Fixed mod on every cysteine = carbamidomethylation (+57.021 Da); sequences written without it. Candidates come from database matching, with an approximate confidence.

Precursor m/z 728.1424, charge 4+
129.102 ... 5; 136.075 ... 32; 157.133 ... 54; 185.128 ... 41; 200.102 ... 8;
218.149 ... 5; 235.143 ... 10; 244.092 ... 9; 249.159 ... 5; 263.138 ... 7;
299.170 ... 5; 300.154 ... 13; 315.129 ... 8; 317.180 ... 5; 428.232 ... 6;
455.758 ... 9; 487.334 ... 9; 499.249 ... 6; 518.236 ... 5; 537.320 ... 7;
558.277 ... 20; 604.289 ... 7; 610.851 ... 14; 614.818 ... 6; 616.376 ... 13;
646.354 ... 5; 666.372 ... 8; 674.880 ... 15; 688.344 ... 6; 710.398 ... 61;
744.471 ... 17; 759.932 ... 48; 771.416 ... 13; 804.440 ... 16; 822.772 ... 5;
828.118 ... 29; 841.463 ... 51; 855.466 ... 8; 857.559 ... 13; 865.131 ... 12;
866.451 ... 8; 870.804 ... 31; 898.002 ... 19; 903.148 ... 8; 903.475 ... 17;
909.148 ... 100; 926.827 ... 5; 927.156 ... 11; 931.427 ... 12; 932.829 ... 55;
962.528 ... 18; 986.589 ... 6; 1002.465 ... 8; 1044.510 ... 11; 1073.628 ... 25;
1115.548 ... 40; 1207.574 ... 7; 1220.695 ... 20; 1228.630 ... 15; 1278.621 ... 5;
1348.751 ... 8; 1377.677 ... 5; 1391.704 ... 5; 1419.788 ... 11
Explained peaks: {"218.149": "y2", "487.334": "y4", "616.376": "y5", "744.471": "y6", "857.559": "y7", "986.589": "y8", "1073.628": "y9", "537.320": "y9²⁺", "1220.695": "y10", "610.851": "y10²⁺", "1348.751": "y11", "674.880": "y11²⁺", "1419.788": "y12", "710.398": "y12²⁺", "759.932": "y13²⁺", "841.463": "y14²⁺", "898.002": "y15²⁺", "962.528": "y16²⁺", "771.416": "y19³⁺", "804.440": "y20³⁺", "828.118": "y21³⁺", "870.804": "y22³⁺", "909.148": "y23³⁺", "932.829": "y24³⁺", "185.128": "b2", "300.154": "b3", "499.249": "b5", "855.466": "b8", "428.232": "b8²⁺", "1115.548": "b10", "558.277": "b10²⁺", "1228.630": "b11", "614.818": "b11²⁺", "1391.704": "b12", "129.102": "y1-H2O", "666.372": "y11-NH3²⁺", "157.133": "a2", "200.102": "int. QA", "235.143": "int. YV-CO", "244.092": "int. DQ", "263.138": "int. YV", "299.170": "int. QAV", "315.129": "int. ADQ", "518.236": "int. RTME", "136.075": "immonium Y"}
Sequence: LADQAVRTMEIYVAQFSEIKERIAK - 99%
Modified residues: none
Chemical formula: C129H213N35O39S
Monoisotopic mass: 2908.5481 Da
Mass error: -2.6 ppm
Explained intensity: 86%
Species: Homo sapiens
Measured neutral mass: 2908.540 Da
Residues whose order the peaks leave open: R7-T8, R22-I23, A24-K25

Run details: Taxon: Homo sapiens. Cleaved with trypsin. MS2 fragmentation method: HCD.